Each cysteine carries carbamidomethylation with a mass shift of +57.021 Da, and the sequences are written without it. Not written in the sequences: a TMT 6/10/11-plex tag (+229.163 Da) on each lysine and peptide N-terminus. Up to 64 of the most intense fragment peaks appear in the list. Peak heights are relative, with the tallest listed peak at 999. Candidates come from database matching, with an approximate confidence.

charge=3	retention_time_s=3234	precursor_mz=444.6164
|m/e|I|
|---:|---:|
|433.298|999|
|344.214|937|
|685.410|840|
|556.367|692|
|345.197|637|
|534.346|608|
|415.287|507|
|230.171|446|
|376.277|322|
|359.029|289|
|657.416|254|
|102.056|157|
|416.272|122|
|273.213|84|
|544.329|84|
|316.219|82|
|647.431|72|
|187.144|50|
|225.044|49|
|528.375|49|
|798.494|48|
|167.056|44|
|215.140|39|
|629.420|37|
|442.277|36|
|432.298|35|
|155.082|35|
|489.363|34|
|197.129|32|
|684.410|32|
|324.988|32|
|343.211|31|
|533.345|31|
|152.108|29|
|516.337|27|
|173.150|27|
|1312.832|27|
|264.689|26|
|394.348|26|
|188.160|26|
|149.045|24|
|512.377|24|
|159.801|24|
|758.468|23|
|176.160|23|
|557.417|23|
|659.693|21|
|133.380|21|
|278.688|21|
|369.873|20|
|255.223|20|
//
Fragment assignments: 376.277 y1 +K, 433.298 y2 +G, 534.346 y3 +T, 647.431 y4 +L, 344.214 b1 +N, 556.367 b3 +VL, 685.410 b4 +E, 798.494 b5 +L, 416.272 y2-NH3, 516.337 y3-H2O, 629.420 y4-H2O, 758.468 y5-H2O, 316.219 a1, 415.287 a2, 528.375 a3, 657.416 a4, 187.144 internal-LT-CO, 197.129 internal-LT-H2O, 215.140 internal-LT, 102.056 Imm-E, 230.171 tag ion
Interpretation: NVLELTGK
ID confidence: 0.99
PTMs: only the fixed ones; Chemical formula: C54[13C]8H108N12[15N]2O17; Calculated mass: 1330.8226 Da; Precursor mass error: +3.6 ppm; Share of listed intensity explained: 78%; Backbone bonds with an ion: 6 of 7; Protein's organism: Mus musculus; Measured neutral mass: 1330.827 Da

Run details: The sample comes from Mus musculus. Peptides were generated by digestion with trypsin. For these measurements the instrument was Q Exactive HF.